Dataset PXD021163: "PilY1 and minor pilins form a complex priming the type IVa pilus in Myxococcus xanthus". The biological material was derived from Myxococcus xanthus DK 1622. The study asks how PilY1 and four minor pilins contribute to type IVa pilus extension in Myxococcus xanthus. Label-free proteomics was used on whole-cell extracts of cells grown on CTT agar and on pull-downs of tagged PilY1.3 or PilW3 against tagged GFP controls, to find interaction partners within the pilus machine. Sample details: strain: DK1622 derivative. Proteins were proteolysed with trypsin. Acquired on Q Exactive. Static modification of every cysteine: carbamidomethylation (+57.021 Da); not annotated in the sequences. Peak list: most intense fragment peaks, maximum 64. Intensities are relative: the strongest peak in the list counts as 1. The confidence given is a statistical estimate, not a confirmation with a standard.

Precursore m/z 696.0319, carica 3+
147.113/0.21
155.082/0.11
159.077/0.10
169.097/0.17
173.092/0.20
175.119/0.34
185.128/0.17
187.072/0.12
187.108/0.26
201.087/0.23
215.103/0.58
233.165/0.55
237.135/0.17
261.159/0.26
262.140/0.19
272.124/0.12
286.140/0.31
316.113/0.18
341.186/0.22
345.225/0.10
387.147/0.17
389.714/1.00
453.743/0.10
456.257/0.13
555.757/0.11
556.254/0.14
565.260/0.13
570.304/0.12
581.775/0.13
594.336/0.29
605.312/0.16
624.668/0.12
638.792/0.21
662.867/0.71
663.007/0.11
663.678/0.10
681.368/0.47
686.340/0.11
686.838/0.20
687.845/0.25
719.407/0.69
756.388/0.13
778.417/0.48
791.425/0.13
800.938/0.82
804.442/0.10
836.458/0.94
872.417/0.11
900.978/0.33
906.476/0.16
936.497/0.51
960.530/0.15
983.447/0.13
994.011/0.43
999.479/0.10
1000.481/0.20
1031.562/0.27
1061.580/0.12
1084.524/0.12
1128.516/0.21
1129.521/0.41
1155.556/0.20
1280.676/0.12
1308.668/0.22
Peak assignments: 175.119 (y1); 456.257 (y4); 681.368 (y7); 341.186 (y7²⁺); 778.417 (y8); 389.714 (y8²⁺); 1031.562 (y11); 594.336 (y12²⁺); 662.867 (y13²⁺); 719.407 (y14²⁺); 800.938 (y15²⁺); 836.458 (y16²⁺); 900.978 (y17²⁺); 936.497 (y18²⁺); 624.668 (y18³⁺); 994.011 (y19²⁺); 663.007 (y19³⁺); 215.103 (b2); 286.140 (b3); 1308.668 (b12); 187.108 (a2); 1280.676 (a12); 155.082 (int PG); 159.077 (int DA-CO); 169.097 (int AP); 173.092 (int AE-CO); 187.072 (int DA); 201.087 (int AE); 272.124 (int AEA); 316.113 (int DAE)
Assignment: VDAEAYLHRPGVPPGAPSPR [very strong, 99%]
Chemical formula: C93H144N28O27 | Calculated mass: 2085.0756 Da | Share of listed intensity explained: 64% | Backbone bonds with an ion: 13 of 19 | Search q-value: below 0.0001 | Source protein: Aminopeptidase N (MXAN_5137, Q1D232) | Residues: 428-447 | Species: Myxococcus xanthus | Stretches of unproven order: P10-V12, P14-A16, P17-P19